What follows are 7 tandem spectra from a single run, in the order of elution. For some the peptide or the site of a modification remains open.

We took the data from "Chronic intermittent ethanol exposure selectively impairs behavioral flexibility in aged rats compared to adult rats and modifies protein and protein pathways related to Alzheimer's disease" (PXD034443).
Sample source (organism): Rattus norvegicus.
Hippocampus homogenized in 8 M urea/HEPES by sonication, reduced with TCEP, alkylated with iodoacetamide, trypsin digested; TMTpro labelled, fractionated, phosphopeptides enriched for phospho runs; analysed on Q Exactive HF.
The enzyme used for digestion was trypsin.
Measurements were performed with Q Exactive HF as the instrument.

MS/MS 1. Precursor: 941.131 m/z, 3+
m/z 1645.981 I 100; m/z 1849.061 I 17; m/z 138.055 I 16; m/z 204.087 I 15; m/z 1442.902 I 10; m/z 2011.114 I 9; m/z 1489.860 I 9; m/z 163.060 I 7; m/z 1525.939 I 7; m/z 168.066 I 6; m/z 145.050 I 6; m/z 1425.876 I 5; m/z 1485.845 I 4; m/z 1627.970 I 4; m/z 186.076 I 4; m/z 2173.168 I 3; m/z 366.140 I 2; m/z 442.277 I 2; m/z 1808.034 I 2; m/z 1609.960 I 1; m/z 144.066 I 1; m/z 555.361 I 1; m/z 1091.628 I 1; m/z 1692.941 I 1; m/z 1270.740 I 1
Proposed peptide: (tmtpro)-AN(HexNAc2Hex6)ATLLLGPLR
Confidence: highly likely
Calculated monoisotopic mass: 2820.3698 Da; Share of listed intensity explained: 80%; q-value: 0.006; Protein match: Neurocan core protein (Ncan, P55067); Precursor neutral mass: 2820.371 Da; Order taken from the database: A1-L6, G8-R11
Explained peaks:
m/z 1645.981 I 100 <Y1>; m/z 1849.061 I 17 <Y2>; m/z 138.055 I 16 <HexNAc fragment>; m/z 204.087 I 15 <HexNAc>; m/z 1442.902 I 10 <Y0>; m/z 2011.114 I 9 <Y3>; m/z 1489.860 I 9 <?>; m/z 163.060 I 7 <?>; m/z 1525.939 I 7 <?>; m/z 168.066 I 6 <HexNAc-2H2O>; m/z 145.050 I 6 <?>; m/z 1425.876 I 5 <?>; m/z 1485.845 I 4 <?>; m/z 1627.970 I 4 <?>; m/z 186.076 I 4 <HexNAc-H2O>; m/z 2173.168 I 3 <Y4>; m/z 366.140 I 2 <HexHexNAc>; m/z 442.277 I 2 <y(4)>; m/z 1808.034 I 2 <?>; m/z 1609.960 I 1 <?>; m/z 144.066 I 1 <HexNAc fragment>; m/z 555.361 I 1 <y(5)>; m/z 1091.628 I 1 <?>; m/z 1692.941 I 1 <?>; m/z 1270.740 I 1 <?>

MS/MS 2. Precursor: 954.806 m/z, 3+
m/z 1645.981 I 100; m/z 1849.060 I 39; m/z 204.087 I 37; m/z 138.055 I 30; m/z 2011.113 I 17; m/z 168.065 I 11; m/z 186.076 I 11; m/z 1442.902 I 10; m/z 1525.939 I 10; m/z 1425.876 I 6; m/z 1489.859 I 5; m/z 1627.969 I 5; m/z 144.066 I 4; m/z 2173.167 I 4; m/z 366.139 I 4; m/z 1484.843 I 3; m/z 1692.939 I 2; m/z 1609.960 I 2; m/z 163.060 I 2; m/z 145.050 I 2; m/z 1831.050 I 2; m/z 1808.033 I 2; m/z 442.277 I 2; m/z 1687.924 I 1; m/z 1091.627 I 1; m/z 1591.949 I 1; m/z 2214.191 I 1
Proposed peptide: no peptide assigned
Precursor neutral mass: 2861.396 Da

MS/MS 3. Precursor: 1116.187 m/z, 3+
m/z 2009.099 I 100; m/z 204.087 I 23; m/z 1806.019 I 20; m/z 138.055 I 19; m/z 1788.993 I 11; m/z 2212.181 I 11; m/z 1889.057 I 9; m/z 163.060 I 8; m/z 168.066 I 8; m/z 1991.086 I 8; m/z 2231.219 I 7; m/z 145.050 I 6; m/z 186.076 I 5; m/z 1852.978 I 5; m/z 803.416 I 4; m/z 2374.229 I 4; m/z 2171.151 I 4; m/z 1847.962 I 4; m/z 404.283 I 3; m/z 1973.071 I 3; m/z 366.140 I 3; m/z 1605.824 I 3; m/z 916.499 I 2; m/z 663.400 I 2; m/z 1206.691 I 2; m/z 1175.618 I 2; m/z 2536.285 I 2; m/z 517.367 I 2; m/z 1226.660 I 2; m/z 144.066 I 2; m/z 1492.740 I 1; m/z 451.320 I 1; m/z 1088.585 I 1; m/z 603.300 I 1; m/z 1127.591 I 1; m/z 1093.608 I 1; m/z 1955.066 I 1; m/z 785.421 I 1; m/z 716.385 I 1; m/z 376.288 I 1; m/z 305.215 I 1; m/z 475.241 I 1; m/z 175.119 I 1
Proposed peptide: (tmtpro)-VLN(HexNAc2Hex7)STAISLQWNR
Confidence: highly likely
Calculated monoisotopic mass: 3345.5405 Da; Share of listed intensity explained: 73%; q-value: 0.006; Precursor neutral mass: 3345.539 Da; Order taken from the database: T5-A6, W11-N12
Explained peaks:
m/z 2009.099 I 100 <Y1>; m/z 204.087 I 23 <HexNAc>; m/z 1806.019 I 20 <Y0>; m/z 138.055 I 19 <HexNAc fragment>; m/z 1788.993 I 11 <?>; m/z 2212.181 I 11 <Y2>; m/z 1889.057 I 9 <?>; m/z 163.060 I 8 <?>; m/z 168.066 I 8 <HexNAc-2H2O>; m/z 1991.086 I 8 <?>; m/z 2231.219 I 7 <?>; m/z 145.050 I 6 <?>; m/z 186.076 I 5 <HexNAc-H2O>; m/z 1852.978 I 5 <?>; m/z 803.416 I 4 <y(6)>; m/z 2374.229 I 4 <Y3>; m/z 2171.151 I 4 <?>; m/z 1847.962 I 4 <?>; m/z 404.283 I 3 <b(1)>; m/z 1973.071 I 3 <?>; m/z 366.140 I 3 <HexHexNAc>; m/z 1605.824 I 3 <?>; m/z 916.499 I 2 <y(7)>; m/z 663.400 I 2 <?>; m/z 1206.691 I 2 <?>; m/z 1175.618 I 2 <y(10)>; m/z 2536.285 I 2 <Y4>; m/z 517.367 I 2 <b(2)>; m/z 1226.660 I 2 <?>; m/z 144.066 I 2 <HexNAc fragment>; m/z 1492.740 I 1 <?>; m/z 451.320 I 1 <?>; m/z 1088.585 I 1 <y(9)>; m/z 603.300 I 1 <y(4)>; m/z 1127.591 I 1 <?>; m/z 1093.608 I 1 <?>; m/z 1955.066 I 1 <?>; m/z 785.421 I 1 <?>; m/z 716.385 I 1 <y(5)>; m/z 376.288 I 1 <a(1)>; m/z 305.215 I 1 <cleaved tag>; m/z 475.241 I 1 <y(3)>; m/z 175.119 I 1 <y(1)>

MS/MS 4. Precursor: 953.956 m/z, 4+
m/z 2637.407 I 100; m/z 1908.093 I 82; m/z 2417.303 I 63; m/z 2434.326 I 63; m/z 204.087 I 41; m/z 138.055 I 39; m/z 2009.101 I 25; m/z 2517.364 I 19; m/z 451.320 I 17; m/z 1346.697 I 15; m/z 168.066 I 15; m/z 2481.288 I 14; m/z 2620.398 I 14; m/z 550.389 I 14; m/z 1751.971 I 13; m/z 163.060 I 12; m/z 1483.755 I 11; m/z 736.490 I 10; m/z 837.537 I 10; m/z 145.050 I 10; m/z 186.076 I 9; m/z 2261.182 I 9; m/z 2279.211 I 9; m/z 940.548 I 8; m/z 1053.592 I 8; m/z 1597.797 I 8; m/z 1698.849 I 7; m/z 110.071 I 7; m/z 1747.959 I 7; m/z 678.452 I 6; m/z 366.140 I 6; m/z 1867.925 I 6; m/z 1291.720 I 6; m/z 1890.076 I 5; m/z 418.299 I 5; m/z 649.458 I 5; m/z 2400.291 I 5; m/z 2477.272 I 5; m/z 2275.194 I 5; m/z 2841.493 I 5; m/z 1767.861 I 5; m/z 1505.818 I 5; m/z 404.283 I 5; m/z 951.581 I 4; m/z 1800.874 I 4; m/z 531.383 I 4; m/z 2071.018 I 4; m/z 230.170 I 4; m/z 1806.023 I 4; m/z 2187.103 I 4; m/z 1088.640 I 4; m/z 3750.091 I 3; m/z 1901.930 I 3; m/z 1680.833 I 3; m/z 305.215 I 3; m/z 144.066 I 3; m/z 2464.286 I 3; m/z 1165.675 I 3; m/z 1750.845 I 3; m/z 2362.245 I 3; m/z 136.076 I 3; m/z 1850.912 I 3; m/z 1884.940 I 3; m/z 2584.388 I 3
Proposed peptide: (tmtpro)-LLFFDNYEHN(HexNAc2Hex6)TSVVK(tmtpro)
Confidence: highly likely
Calculated monoisotopic mass: 3811.7946 Da; Share of listed intensity explained: 54%; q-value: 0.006; Protein match: Sodium channel regulatory subunit beta-1 (Scn1b, Q00954); Precursor neutral mass: 3811.795 Da; Order taken from the database: F4-D5, N6-E8
Explained peaks:
m/z 2637.407 I 100 <Y1>; m/z 1908.093 I 82 <?>; m/z 2417.303 I 63 <?>; m/z 2434.326 I 63 <Y0>; m/z 204.087 I 41 <HexNAc>; m/z 138.055 I 39 <HexNAc fragment>; m/z 2009.101 I 25 <?>; m/z 2517.364 I 19 <?>; m/z 451.320 I 17 <y(1)>; m/z 1346.697 I 15 <b(8)>; m/z 168.066 I 15 <HexNAc-2H2O>; m/z 2481.288 I 14 <?>; m/z 2620.398 I 14 <?>; m/z 550.389 I 14 <y(2)>; m/z 1751.971 I 13 <?>; m/z 163.060 I 12 <?>; m/z 1483.755 I 11 <b(9)>; m/z 736.490 I 10 <y(4)>; m/z 837.537 I 10 <y(5)>; m/z 145.050 I 10 <?>; m/z 186.076 I 9 <HexNAc-H2O>; m/z 2261.182 I 9 <?>; m/z 2279.211 I 9 <?>; m/z 940.548 I 8 <b(5)>; m/z 1053.592 I 8 <?>; m/z 1597.797 I 8 <b(10)>; m/z 1698.849 I 7 <b(11)>; m/z 110.071 I 7 <immonium H>; m/z 1747.959 I 7 <?>; m/z 678.452 I 6 <b(3)>; m/z 366.140 I 6 <HexHexNAc>; m/z 1867.925 I 6 <b(13)-NH3>; m/z 1291.720 I 6 <?>; m/z 1890.076 I 5 <?>; m/z 418.299 I 5 <b(1)>; m/z 649.458 I 5 <y(3)>; m/z 2400.291 I 5 <?>; m/z 2477.272 I 5 <?>; m/z 2275.194 I 5 <?>; m/z 2841.493 I 5 <?>; m/z 1767.861 I 5 <b(12)-H2O>; m/z 1505.818 I 5 <?>; m/z 404.283 I 5 <?>; m/z 951.581 I 4 <y(6)>; m/z 1800.874 I 4 <?>; m/z 531.383 I 4 <b(2)>; m/z 2071.018 I 4 <?>; m/z 230.170 I 4 <?>; m/z 1806.023 I 4 <?>; m/z 2187.103 I 4 <?>; m/z 1088.640 I 4 <y(7)>; m/z 3750.091 I 3 <?>; m/z 1901.930 I 3 <?>; m/z 1680.833 I 3 <b(11)-H2O>; m/z 305.215 I 3 <cleaved tag>; m/z 144.066 I 3 <HexNAc fragment>; m/z 2464.286 I 3 <?>; m/z 1165.675 I 3 <?>; m/z 1750.845 I 3 <?>; m/z 2362.245 I 3 <?>; m/z 136.076 I 3 <immonium Y>; m/z 1850.912 I 3 <?>; m/z 1884.940 I 3 <b(13)>; m/z 2584.388 I 3 <?>

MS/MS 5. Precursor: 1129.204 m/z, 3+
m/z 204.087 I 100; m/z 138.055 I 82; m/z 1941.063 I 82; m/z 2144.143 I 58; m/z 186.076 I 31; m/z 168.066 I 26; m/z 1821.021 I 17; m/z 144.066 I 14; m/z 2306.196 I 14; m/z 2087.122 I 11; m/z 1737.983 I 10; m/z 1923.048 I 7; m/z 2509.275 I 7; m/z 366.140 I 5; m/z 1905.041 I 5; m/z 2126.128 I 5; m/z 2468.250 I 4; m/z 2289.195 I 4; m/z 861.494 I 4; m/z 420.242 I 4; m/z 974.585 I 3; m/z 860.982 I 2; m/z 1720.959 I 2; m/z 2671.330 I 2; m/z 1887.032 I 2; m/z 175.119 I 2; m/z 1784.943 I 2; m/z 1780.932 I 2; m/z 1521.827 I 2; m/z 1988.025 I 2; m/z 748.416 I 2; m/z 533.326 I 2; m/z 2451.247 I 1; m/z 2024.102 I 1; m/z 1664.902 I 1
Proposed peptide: (tmtpro)-DITNLIN(HexNAc5Hex3Fuc1)NTFIR
Confidence: highly likely
Calculated monoisotopic mass: 3384.5878 Da; Share of listed intensity explained: 87%; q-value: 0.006; Protein match: Sortilin (Sort1, O54861); Precursor neutral mass: 3384.590 Da; Order taken from the database: T3-N4, N7-I11
Explained peaks:
m/z 204.087 I 100 <HexNAc>; m/z 138.055 I 82 <HexNAc fragment>; m/z 1941.063 I 82 <Y1>; m/z 2144.143 I 58 <Y2>; m/z 186.076 I 31 <HexNAc-H2O>; m/z 168.066 I 26 <HexNAc-2H2O>; m/z 1821.021 I 17 <?>; m/z 144.066 I 14 <HexNAc fragment>; m/z 2306.196 I 14 <Y3>; m/z 2087.122 I 11 <Y1+Fuc>; m/z 1737.983 I 10 <Y0>; m/z 1923.048 I 7 <?>; m/z 2509.275 I 7 <?>; m/z 366.140 I 5 <HexHexNAc>; m/z 1905.041 I 5 <?>; m/z 2126.128 I 5 <?>; m/z 2468.250 I 4 <Y4>; m/z 2289.195 I 4 <?>; m/z 861.494 I 4 <b(5)>; m/z 420.242 I 4 <b(1)>; m/z 974.585 I 3 <b(6)>; m/z 860.982 I 2 <?>; m/z 1720.959 I 2 <?>; m/z 2671.330 I 2 <?>; m/z 1887.032 I 2 <?>; m/z 175.119 I 2 <y(1)>; m/z 1784.943 I 2 <?>; m/z 1780.932 I 2 <?>; m/z 1521.827 I 2 <?>; m/z 1988.025 I 2 <?>; m/z 748.416 I 2 <b(4)>; m/z 533.326 I 2 <b(2)>; m/z 2451.247 I 1 <?>; m/z 2024.102 I 1 <?>; m/z 1664.902 I 1 <?>

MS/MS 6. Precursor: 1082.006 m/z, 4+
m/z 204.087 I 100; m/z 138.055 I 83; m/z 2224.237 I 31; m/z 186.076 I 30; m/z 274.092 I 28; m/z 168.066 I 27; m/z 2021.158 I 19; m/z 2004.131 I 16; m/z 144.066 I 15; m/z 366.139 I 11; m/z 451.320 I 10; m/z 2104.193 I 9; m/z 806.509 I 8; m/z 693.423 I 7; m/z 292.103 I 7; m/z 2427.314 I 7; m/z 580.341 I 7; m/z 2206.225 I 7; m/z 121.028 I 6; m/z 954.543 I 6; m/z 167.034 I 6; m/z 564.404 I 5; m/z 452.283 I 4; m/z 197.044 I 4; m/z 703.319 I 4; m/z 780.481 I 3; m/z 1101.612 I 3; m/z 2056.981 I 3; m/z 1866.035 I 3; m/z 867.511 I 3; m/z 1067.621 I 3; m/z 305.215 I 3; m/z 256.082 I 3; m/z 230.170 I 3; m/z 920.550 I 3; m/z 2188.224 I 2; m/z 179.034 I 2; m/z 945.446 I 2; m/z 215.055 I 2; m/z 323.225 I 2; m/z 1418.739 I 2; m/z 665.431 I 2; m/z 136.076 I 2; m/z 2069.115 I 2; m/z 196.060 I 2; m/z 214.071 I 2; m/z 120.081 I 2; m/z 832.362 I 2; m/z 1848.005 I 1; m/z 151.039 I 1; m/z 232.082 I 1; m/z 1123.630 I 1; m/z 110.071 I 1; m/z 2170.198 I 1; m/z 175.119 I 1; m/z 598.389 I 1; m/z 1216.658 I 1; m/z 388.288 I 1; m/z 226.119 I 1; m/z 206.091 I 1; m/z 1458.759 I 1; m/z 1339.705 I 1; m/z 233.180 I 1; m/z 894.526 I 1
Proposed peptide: (tmtpro)-FQLLNFSSSELK(tmtpro) with an N-glycan of about 2304 Da, composition not settled
Confidence: highly likely
Precursor neutral mass: 4323.995 Da
Explained peaks:
m/z 204.087 I 100 <HexNAc>; m/z 138.055 I 83 <HexNAc fragment>; m/z 2224.237 I 31 <Y1>; m/z 186.076 I 30 <HexNAc-H2O>; m/z 274.092 I 28 <NeuAc-H2O>; m/z 168.066 I 27 <HexNAc-2H2O>; m/z 2021.158 I 19 <Y0>; m/z 2004.131 I 16 <?>; m/z 144.066 I 15 <HexNAc fragment>; m/z 366.139 I 11 <HexHexNAc>; m/z 451.320 I 10 <y(1)>; m/z 2104.193 I 9 <?>; m/z 806.509 I 8 <b(4)>; m/z 693.423 I 7 <b(3)>; m/z 292.103 I 7 <NeuAc>; m/z 2427.314 I 7 <Y2>; m/z 580.341 I 7 <b(2)>; m/z 2206.225 I 7 <?>; m/z 121.028 I 6 <?>; m/z 954.543 I 6 <y(6)>; m/z 167.034 I 6 <?>; m/z 564.404 I 5 <y(2)>; m/z 452.283 I 4 <b(1)>; m/z 197.044 I 4 <?>; m/z 703.319 I 4 <?>; m/z 780.481 I 3 <y(4)>; m/z 1101.612 I 3 <y(7)>; m/z 2056.981 I 3 <?>; m/z 1866.035 I 3 <?>; m/z 867.511 I 3 <y(5)>; m/z 1067.621 I 3 <b(6)>; m/z 305.215 I 3 <cleaved tag>; m/z 256.082 I 3 <?>; m/z 230.170 I 3 <?>; m/z 920.550 I 3 <b(5)>; m/z 2188.224 I 2 <?>; m/z 179.034 I 2 <?>; m/z 945.446 I 2 <?>; m/z 215.055 I 2 <?>; m/z 323.225 I 2 <?>; m/z 1418.739 I 2 <?>; m/z 665.431 I 2 <a(3)>; m/z 136.076 I 2 <?>; m/z 2069.115 I 2 <?>; m/z 196.060 I 2 <?>; m/z 214.071 I 2 <?>; m/z 120.081 I 2 <immonium F>; m/z 832.362 I 2 <?>; m/z 1848.005 I 1 <?>; m/z 151.039 I 1 <?>; m/z 232.082 I 1 <?>; m/z 1123.630 I 1 <?>; m/z 110.071 I 1 <?>; m/z 2170.198 I 1 <?>; m/z 175.119 I 1 <?>; m/z 598.389 I 1 <?>; m/z 1216.658 I 1 <?>; m/z 388.288 I 1 <?>; m/z 226.119 I 1 <?>; m/z 206.091 I 1 <?>; m/z 1458.759 I 1 <?>; m/z 1339.705 I 1 <?>; m/z 233.180 I 1 <?>; m/z 894.526 I 1 <?>

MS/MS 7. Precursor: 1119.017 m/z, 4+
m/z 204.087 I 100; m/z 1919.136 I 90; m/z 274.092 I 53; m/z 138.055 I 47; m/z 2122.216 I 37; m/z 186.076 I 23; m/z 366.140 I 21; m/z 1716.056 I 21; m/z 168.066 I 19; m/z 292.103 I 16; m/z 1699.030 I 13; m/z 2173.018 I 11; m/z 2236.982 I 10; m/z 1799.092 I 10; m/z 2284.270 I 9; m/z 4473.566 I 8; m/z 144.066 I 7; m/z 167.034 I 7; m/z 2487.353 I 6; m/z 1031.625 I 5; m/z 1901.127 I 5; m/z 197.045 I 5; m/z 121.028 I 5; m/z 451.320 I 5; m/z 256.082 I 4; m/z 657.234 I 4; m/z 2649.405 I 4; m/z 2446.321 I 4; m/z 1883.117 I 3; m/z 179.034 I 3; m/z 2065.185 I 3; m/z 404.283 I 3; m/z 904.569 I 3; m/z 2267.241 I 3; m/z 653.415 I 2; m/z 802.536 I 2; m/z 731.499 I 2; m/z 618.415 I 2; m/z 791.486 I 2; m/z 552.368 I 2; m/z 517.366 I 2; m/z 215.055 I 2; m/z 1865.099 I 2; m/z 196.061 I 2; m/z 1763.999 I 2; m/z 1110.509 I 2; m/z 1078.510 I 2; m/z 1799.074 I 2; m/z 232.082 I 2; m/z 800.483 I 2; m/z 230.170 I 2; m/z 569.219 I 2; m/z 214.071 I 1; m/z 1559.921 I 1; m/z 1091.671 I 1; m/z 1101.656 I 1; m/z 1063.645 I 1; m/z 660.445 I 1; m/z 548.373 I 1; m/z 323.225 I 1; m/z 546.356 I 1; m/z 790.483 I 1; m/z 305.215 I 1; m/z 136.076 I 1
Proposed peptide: (tmtpro)-VLTLAN(HexNAc6Hex5Fuc1NeuAc2)FTTK(tmtpro)
Confidence: highly likely
Calculated monoisotopic mass: 4472.0370 Da; Share of listed intensity explained: 78%; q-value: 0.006; Protein match: Thy-1 membrane glycoprotein (Thy1, P01830); Precursor neutral mass: 4472.039 Da; Order taken from the database: none
Explained peaks:
m/z 204.087 I 100 <HexNAc>; m/z 1919.136 I 90 <Y1>; m/z 274.092 I 53 <NeuAc-H2O>; m/z 138.055 I 47 <HexNAc fragment>; m/z 2122.216 I 37 <Y2>; m/z 186.076 I 23 <HexNAc-H2O>; m/z 366.140 I 21 <HexHexNAc>; m/z 1716.056 I 21 <Y0>; m/z 168.066 I 19 <HexNAc-2H2O>; m/z 292.103 I 16 <NeuAc>; m/z 1699.030 I 13 <?>; m/z 2173.018 I 11 <?>; m/z 2236.982 I 10 <?>; m/z 1799.092 I 10 <?>; m/z 2284.270 I 9 <Y3>; m/z 4473.566 I 8 <?>; m/z 144.066 I 7 <HexNAc fragment>; m/z 167.034 I 7 <?>; m/z 2487.353 I 6 <?>; m/z 1031.625 I 5 <?>; m/z 1901.127 I 5 <?>; m/z 197.045 I 5 <?>; m/z 121.028 I 5 <?>; m/z 451.320 I 5 <y(1)>; m/z 256.082 I 4 <?>; m/z 657.234 I 4 <HexHexNAcNeuAc>; m/z 2649.405 I 4 <?>; m/z 2446.321 I 4 <Y4>; m/z 1883.117 I 3 <?>; m/z 179.034 I 3 <?>; m/z 2065.185 I 3 <Y1+Fuc>; m/z 404.283 I 3 <b(1)>; m/z 904.569 I 3 <?>; m/z 2267.241 I 3 <?>; m/z 653.415 I 2 <y(3)>; m/z 802.536 I 2 <b(5)>; m/z 731.499 I 2 <b(4)>; m/z 618.415 I 2 <b(3)>; m/z 791.486 I 2 <?>; m/z 552.368 I 2 <y(2)>; m/z 517.366 I 2 <b(2)>; m/z 215.055 I 2 <?>; m/z 1865.099 I 2 <?>; m/z 196.061 I 2 <?>; m/z 1763.999 I 2 <?>; m/z 1110.509 I 2 <?>; m/z 1078.510 I 2 <?>; m/z 1799.074 I 2 <?>; m/z 232.082 I 2 <?>; m/z 800.483 I 2 <y(4)>; m/z 230.170 I 2 <?>; m/z 569.219 I 2 <?>; m/z 214.071 I 1 <?>; m/z 1559.921 I 1 <?>; m/z 1091.671 I 1 <?>; m/z 1101.656 I 1 <?>; m/z 1063.645 I 1 <b(7)>; m/z 660.445 I 1 <?>; m/z 548.373 I 1 <?>; m/z 323.225 I 1 <?>; m/z 546.356 I 1 <?>; m/z 790.483 I 1 <?>; m/z 305.215 I 1 <cleaved tag>; m/z 136.076 I 1 <?>